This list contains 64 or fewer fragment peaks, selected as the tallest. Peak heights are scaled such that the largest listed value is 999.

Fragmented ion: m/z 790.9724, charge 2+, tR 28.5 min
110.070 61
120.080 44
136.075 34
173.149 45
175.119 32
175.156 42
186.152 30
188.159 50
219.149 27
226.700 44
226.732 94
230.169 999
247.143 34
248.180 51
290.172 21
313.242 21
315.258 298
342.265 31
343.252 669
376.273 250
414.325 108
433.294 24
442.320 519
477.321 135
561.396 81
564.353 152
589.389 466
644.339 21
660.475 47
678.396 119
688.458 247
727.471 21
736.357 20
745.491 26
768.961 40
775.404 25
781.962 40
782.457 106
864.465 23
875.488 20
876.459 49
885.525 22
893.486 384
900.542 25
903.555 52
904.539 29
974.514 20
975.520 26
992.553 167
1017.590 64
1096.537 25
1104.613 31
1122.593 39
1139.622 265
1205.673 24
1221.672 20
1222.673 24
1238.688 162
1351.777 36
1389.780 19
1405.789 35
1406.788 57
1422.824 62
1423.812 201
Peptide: [TMT6plex]-LVFVTNNSTK[TMT6plex]
Estimated confidence: 0.99
Modified residues: a TMT 6/10/11-plex tag on the N-terminus and a TMT 6/10/11-plex tag on K10; Elemental formula: C66[13C]8H123N15[15N]2O20; Precursor error: -2.3 ppm; Share of listed intensity explained: 81%; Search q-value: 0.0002; Neutral mass: 1579.930 Da
Peak annotations: {"intact tag": 230.169, "b1": 343.252, "b2": 442.320, "b3": 589.389, "y6": 893.486, "a1": 315.258, "y8": 1139.622, "y1": 376.273, "b4": 688.458, "y7": 992.553, "y9": 1238.688, "y3": 564.353, "y2": 477.321, "y4": 678.396, "a2": 414.325, "p-NH3(2+)": 782.457, "a3": 561.396, "b7": 1017.590, "b6": 903.555, "y6-NH3": 876.459, "immonium F": 120.080, "p-H2O(2+)": 781.962, "y8-NH3": 1122.593, "internal VF": 247.143, "b8": 1104.613, "internal VF-CO": 219.149, "y7-NH3": 975.520, "y9-NH3 M+1": 1222.673, "b9": 1205.673, "y9-NH3": 1221.672}

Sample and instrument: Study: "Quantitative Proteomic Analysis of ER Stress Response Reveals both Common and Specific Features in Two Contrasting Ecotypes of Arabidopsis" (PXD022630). This one is from Arabidopsis thaliana. Sample conditions: material: whole seedlings. Proteolysis was carried out with trypsin. Spectra from Q Exactive, fragmentation method HCD.